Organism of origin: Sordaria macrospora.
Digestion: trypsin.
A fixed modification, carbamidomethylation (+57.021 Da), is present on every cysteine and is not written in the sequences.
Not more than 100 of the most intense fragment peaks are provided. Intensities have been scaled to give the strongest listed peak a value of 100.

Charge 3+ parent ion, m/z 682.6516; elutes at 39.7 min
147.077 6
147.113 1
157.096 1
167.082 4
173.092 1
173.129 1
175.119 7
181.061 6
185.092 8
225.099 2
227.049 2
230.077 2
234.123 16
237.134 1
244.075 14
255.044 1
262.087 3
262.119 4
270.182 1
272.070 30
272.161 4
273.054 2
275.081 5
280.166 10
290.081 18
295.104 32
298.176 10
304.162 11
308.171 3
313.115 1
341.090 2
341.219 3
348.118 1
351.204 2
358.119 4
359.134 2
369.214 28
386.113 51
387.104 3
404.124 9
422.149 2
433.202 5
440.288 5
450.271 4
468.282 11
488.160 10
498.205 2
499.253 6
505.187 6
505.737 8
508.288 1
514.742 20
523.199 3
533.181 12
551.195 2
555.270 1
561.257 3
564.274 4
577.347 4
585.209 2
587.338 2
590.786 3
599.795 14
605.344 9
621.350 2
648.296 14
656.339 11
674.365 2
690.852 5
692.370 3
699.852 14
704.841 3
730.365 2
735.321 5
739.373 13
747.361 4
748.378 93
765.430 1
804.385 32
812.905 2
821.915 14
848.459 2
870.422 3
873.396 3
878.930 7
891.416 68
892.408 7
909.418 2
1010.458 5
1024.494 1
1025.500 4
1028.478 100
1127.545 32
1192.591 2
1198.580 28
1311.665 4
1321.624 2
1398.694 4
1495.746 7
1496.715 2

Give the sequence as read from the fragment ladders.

From precursor m/z 682.6516 and charge 3+, the neutral mass comes to 2044.933 Da.

Stepping through the y ions from the C-terminus, beginning from water plus a proton (19.018):
y1 175.119: +156.101 = R
y2 304.162: +129.043 = E
y3 433.202: +129.040 = E
y4 561.257: +128.055 = Q
y5 648.296: +87.039 = S
y6 747.361: +99.065 = V
y7 804.385: +57.024 = G
y8 891.416: +87.031 = S
y9 1028.478: +137.062 = H
y10 1127.545: +99.067 = V
y11 1198.580: +71.035 = A
y12 1311.665: +113.085 = L/I
y13 1398.694: +87.029 = S
y14 1495.746: +97.052 = P
Whole peptide (MH+) minus the last y ion: 550.19 = a gap, not read here

b ladder (N-terminus first), start = proton (1.007):
b2 290.081: +289.074 = a gap that could be C(+57.02) + E
b3 404.124: +114.043 = N
b4 551.195: +147.071 = F

So far the sequence reads <289.074>NFPSLAVHSGVSQEER, with masses in place of the unread parts. Mass does not tell L from I, so L stands for either.

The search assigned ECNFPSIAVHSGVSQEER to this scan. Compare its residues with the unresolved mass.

Gap 289.074 -> EC[Carbamidomethyl] (289.073)
Peptide mass: 2044.927 Da (calculated).

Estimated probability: 99%
Ions assigned: 157.10 [internal-GV], 167.08 [internal-PS-H2O], 175.12 [y1], 185.09 [internal-PS], 225.10 [internal-HS], 234.12 [internal-NF-CO], 237.13 [internal-VH], 262.09 [a2], 262.12 [internal-NF], 272.07 [b2-H2O], 272.16 [internal-SIA], 275.08 [internal-CN], 280.17 [internal-PSI-H2O], 290.08 [b2], 298.18 [internal-PSI], 304.16 [y2], 308.17 [internal-AVH], 369.21 [internal-PSIA], 386.11 [b3-H2O], 404.12 [b3], 422.15 [internal-CNF], 433.20 [y3], 468.28 [internal-PSIAV], 505.74 [y9-H2O²⁺], 514.74 [y9²⁺], 523.20 [a4], 533.18 [b4-H2O], 551.20 [b4], 555.27 [y10-H2O²⁺], 561.26 [y4], 564.27 [y10²⁺], 590.79 [y11-H2O²⁺], 599.80 [y11²⁺], 605.34 [internal-PSIAVH], 648.30 [y5], 656.34 [y12²⁺], 690.85 [y13-H2O²⁺], 699.85 [y13²⁺], 739.37 [y14-H2O²⁺], 747.36 [y6], 748.38 [y14²⁺], 804.39 [y7], 812.91 [y15-H2O²⁺], 821.92 [y15²⁺], 870.42 [y16-NH3²⁺], 873.40 [y8-H2O], 878.93 [y16²⁺], 891.42 [y8], 1010.46 [y9-H2O], 1028.48 [y9], 1127.55 [y10], 1198.58 [y11], 1311.67 [y12], 1398.69 [y13], 1495.75 [y14]